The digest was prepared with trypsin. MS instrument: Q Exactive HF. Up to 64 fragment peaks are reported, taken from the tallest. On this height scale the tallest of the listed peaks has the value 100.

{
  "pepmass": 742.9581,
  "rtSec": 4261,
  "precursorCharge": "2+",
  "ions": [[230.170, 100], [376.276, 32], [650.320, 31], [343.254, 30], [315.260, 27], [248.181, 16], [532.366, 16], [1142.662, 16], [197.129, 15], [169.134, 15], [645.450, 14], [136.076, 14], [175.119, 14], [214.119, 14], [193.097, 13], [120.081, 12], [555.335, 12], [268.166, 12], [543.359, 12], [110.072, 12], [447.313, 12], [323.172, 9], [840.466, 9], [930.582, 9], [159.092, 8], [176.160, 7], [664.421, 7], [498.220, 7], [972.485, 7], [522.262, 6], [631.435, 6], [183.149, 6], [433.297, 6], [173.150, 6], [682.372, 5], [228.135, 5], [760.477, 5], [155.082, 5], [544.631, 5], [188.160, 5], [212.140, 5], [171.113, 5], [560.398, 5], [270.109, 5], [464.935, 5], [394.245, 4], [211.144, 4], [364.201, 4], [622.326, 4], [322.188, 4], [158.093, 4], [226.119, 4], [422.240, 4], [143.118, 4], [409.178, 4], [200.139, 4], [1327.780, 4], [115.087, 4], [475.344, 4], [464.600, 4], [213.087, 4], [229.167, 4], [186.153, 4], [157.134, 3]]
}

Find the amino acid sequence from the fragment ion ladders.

From precursor m/z 742.9581 and charge 2+, the neutral mass comes to 1483.902 Da.

y series, read from the C-terminus, starting from water plus a proton (19.018):
y1 376.276: +357.258 = K(+229.16)
y2 475.344: +99.068 = V
y3 532.366: +57.022 = G
y4 645.450: +113.084 = L/I
y5 760.477: +115.027 = D
y7 930.582: +170.105 = possibly A + V, or G + L/I
y9 1142.662: +212.080 = possibly D + P
Whole peptide (MH+) minus the last y ion: 342.25 = L/I with the terminal +229.16

Reading from the N-terminal end, the b series starts at a proton (1.007):
b1 343.254: +342.247 = L/I with the terminal +229.16
b3 555.335: +212.081 = possibly D + P
b? 840.466: +285.131 = possibly E + R, or V + W

Partial sequence: [+229.1629]-L[212.081][170.105]DLGVK[+229.1629]. L stands for leucine or isoleucine, which have the same mass.

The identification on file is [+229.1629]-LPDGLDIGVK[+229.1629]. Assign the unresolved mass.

212.081 = PD (calculated 212.080)
170.105 = GL (calculated 170.106)
Peptide mass: 1483.902 Da (calculated).

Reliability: 0.99
Peak labels: cleaved tag (230.170), y1 (376.276), b1 (343.254), a1 (315.260), y3 (532.366), y9 (1142.662), y4 (645.450), b3 (555.335), b6 (840.466), y7 (930.582), int. PDGLD (498.220), y5 (760.477), int. PDG (270.109), y2 (475.344)